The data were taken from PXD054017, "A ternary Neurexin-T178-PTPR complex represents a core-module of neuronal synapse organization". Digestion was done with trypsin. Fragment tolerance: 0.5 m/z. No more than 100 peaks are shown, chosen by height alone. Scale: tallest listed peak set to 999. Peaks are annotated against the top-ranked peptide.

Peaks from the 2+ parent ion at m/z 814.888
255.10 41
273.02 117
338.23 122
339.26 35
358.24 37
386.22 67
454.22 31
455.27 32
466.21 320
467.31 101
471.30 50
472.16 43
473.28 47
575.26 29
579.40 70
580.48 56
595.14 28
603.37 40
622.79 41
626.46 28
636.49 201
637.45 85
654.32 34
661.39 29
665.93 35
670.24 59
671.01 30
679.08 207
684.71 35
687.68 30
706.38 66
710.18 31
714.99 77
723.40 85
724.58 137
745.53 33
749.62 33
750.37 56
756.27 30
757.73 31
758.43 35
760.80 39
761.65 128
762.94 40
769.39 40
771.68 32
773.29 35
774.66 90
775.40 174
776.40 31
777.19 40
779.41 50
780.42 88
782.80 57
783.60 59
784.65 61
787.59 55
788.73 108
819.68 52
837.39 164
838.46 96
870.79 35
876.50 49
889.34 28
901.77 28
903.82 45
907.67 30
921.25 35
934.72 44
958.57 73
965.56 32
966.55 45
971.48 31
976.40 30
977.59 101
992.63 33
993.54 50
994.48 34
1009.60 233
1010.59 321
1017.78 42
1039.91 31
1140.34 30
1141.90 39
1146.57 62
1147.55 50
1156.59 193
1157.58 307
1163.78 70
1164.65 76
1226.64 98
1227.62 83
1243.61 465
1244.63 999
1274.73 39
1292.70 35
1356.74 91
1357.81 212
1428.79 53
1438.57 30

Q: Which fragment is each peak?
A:
338.23 → y2 +YR
466.21 → y3 +Q
579.40 → y4 +I
636.49 → y5 +G
723.40 → y6 +S
837.39 → y7 +N
1009.60 → y8 +D[Carbamidomethyl]
1156.59 → y9 +F
1243.61 → y10 +S
1356.74 → y11 +I
679.08 → y11++
273.02 → b3 +NSA
386.22 → b4 +I
473.28 → b5 +S
993.54 → b9
1163.78 → b11 +GI
706.38 → y6-NH3
1226.64 → y10-NH3
255.10 → b3-H2O
455.27 → b5-H2O
603.37 → b6-NH3
775.40 → b7-NH3
889.34 → b8-NH3
976.40 → b9-NH3
1146.57 → b11-NH3
358.24 → a4
467.31 → y3 isotope
637.45 → y5 isotope
776.40 → b7-NH3 isotope
838.46 → y7 isotope
994.48 → b9 isotope
1147.55 → b11-NH3 isotope
1227.62 → y10-NH3 isotope

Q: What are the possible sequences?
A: NSAISFD[Carbamidomethyl]NSGIQYR, 90%

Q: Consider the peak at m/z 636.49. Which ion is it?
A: m/z 636.49 is due to y5, that is, the last 5 residues (GIQYR), charge 1+.